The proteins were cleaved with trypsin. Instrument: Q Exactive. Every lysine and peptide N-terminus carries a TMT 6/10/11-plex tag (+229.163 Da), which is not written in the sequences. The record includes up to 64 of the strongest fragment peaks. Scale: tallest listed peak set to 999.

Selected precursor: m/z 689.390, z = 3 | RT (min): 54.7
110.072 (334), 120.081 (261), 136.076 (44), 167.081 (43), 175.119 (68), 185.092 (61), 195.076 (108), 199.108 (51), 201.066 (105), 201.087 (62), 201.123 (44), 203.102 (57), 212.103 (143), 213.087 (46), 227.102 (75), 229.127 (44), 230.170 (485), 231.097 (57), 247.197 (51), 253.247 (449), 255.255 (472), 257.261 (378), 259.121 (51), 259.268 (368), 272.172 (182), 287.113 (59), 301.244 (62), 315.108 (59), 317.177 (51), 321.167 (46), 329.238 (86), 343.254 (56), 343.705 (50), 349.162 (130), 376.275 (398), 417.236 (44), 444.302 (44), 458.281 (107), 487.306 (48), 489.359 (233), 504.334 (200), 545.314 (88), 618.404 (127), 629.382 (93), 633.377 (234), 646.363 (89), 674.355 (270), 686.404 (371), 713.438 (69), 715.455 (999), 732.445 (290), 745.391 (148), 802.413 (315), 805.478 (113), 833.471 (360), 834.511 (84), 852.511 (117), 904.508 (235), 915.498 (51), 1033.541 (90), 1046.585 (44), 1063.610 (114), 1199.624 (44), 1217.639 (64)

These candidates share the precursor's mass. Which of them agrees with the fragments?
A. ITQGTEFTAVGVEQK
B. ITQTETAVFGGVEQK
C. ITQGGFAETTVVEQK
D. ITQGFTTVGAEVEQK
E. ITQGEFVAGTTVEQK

C
The b and y ion matches total 7 for A, 6 for B, 11 for C, 7 for D and 7 for E.

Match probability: 99%
Assignments: {"376.275": "y1 +K", "504.334": "y2 +Q", "633.377": "y3 +E", "732.445": "y4 +V", "343.254": "b1 +I", "444.302": "b2 +T", "629.382": "b4 +QG", "686.404": "b5 +G", "833.471": "b6 +F", "904.508": "b7 +A", "1033.541": "b8 +E", "487.306": "y2-NH3", "1217.639": "b10-H2O", "805.478": "a6", "120.081": "Imm-F", "230.170": "intact tag"}